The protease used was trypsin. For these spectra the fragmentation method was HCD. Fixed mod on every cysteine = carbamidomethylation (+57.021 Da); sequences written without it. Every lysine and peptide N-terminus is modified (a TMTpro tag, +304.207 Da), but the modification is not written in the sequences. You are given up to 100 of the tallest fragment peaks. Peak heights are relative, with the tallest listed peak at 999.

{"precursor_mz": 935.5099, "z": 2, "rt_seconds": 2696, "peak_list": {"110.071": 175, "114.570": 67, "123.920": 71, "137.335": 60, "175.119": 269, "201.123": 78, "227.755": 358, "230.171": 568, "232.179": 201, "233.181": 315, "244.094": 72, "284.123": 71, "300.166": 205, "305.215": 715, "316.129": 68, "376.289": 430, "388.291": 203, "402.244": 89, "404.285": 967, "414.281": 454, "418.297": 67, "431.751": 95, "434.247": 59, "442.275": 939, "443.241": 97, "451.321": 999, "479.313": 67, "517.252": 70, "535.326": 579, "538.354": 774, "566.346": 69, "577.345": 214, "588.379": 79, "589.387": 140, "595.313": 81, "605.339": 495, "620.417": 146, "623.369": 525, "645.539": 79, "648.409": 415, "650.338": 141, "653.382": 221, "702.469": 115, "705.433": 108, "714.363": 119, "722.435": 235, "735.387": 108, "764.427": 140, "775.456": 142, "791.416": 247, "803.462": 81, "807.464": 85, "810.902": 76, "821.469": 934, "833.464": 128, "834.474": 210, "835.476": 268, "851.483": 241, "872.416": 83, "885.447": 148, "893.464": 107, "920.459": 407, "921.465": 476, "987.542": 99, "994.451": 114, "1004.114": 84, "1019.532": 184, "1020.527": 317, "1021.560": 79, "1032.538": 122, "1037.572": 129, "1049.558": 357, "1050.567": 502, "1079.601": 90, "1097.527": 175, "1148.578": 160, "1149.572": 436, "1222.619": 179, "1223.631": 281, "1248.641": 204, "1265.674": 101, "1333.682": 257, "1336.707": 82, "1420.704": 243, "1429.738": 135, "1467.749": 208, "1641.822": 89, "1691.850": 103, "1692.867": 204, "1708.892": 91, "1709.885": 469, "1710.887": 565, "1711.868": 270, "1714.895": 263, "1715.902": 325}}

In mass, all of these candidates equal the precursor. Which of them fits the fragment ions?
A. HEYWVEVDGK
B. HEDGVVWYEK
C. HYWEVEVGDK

C, i.e. HYWEVEVGDK. Matched b and y ions stand at 9 for A, 3 for B and 13 for C.

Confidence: 0.90
Peak annotations:
451.321 y1
566.346 y2
623.369 y3
722.435 y4
851.483 y5
1079.601 y7
1265.674 y8
442.275 b1
605.339 b2
791.416 b3
920.459 b4
1019.532 b5
1148.578 b6
833.464 y5-H2O
1248.641 y8-NH3
414.281 a1
577.345 a2
110.071 imm. H
305.215 cleaved tag
921.465 b4 13C
Likely co-fragmented peptide: DILEPDAAEPDVQR (2+), giving y1 175.119, b4 775.456, y8 885.447, b6 987.542, y10 1097.527